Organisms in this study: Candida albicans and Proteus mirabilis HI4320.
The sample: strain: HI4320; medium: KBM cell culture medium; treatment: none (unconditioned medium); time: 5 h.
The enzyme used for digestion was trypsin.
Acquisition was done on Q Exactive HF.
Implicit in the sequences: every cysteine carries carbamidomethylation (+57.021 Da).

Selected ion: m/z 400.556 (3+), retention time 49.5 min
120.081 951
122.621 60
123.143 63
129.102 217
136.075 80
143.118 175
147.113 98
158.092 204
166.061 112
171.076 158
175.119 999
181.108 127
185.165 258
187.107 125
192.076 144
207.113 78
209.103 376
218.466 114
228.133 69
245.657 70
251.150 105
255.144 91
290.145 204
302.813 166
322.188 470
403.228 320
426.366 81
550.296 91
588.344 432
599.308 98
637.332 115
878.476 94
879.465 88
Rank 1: IAHLQSFIDR
Match confidence: 99%
Alternative assignments: n/a
Formula: C54H86N16O15
Monoisotopic mass: 1198.6459 Da
Matched intensity: 59%
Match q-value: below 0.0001
Observed mass: 1198.646 Da
Stretches of unproven order: I1-H3, L4-Q5
Peak identities: 120.08 = imm F; 158.09 = y1-17; 175.12 = y1; 181.11 = AH-28 internal; 209.10 = AH internal; 251.15 = HL internal; 290.15 = y2; 322.19 = b3; 403.23 = y3; 550.30 = y4; 637.33 = y5; 878.48 = y7